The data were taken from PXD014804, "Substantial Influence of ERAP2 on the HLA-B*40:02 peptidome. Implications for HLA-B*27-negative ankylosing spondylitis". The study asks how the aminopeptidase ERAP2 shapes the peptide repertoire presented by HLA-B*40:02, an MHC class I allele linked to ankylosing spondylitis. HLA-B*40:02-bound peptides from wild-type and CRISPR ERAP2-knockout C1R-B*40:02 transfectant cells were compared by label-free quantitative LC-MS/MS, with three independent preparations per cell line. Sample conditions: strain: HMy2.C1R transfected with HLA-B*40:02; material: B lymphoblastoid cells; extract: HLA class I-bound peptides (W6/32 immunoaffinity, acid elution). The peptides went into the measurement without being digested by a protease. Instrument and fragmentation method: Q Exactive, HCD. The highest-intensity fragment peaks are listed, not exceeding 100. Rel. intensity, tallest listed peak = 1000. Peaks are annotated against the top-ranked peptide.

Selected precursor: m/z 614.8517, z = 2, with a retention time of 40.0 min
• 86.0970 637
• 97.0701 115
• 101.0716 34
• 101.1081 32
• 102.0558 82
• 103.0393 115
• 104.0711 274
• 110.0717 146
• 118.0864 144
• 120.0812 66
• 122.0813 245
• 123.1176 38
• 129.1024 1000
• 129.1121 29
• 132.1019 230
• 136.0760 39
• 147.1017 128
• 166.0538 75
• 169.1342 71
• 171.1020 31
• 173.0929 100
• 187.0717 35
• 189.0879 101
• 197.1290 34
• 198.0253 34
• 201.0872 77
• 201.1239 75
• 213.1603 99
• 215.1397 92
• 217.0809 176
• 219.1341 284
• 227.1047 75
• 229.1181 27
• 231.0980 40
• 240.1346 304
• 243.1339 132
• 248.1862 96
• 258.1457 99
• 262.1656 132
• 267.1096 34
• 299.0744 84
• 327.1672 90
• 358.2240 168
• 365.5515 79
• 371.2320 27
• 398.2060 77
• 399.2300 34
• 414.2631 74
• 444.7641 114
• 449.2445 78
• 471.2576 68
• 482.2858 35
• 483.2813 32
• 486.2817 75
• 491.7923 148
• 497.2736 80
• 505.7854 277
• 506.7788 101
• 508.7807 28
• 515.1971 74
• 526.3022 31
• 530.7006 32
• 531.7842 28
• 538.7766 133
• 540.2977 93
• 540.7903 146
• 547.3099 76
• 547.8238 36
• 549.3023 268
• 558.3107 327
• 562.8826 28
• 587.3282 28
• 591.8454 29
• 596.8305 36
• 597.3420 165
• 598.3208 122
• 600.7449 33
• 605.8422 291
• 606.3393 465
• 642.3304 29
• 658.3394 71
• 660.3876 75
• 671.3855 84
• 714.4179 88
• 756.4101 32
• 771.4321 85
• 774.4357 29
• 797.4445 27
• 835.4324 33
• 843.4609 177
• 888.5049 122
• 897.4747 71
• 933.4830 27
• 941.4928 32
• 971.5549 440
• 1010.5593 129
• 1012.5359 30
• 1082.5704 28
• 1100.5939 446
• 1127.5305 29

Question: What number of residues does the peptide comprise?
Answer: The peptide is 10 residues long.

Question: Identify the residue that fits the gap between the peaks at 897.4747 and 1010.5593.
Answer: Spacing 113.0846 -> leucine or isoleucine (L/I), residue mass 113.0841.

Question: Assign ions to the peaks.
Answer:
132.1019,y1+
219.1341,y2+
558.3107,y5+
714.4179,y6+
843.4609,y7+
971.5549,y8+
486.2817,y8++
1100.5939,y9+
258.1457,b2+
671.3855,b5+
897.4747,b7+
449.2445,b7++
1010.5593,b8+
505.7854,b8++
549.3023,b9++
201.1239,y2-H2O+
540.2977,y5-H2O+
240.1346,b2-H2O+
497.2736,b4-H2O+
540.7903,b9-NH3++
101.1081,a1+
605.8422,parent-H2O++
606.3393,parent-NH3++
215.1397,EI-CO internal
227.1047,PE internal
243.1339,EI internal
86.0970,L/I immonium
102.0558,E immonium
129.1121,R immonium

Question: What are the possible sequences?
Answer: KEKERPEISL
Confidence: very high